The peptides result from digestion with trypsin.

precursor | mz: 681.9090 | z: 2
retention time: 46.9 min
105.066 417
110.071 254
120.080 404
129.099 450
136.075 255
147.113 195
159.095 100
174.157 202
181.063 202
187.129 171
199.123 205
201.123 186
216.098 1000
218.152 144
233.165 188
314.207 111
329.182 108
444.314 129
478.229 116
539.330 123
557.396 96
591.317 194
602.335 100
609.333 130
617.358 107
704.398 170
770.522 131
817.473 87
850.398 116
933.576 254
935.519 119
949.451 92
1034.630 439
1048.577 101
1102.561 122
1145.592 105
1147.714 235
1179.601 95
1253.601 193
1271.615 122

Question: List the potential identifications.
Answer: SQITYNVILIAK
How sure: strong

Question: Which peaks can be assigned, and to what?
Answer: 147.113 y1, 218.152 y2, 444.314 y4, 557.396 y5, 770.522 y7, 933.576 y8, 1034.630 y9, 1147.714 y10, 216.098 b2, 329.182 b3, 201.123 y2-NH3, 314.207 y3-NH3, 478.229 internal-TYNV, 136.075 Imm-Y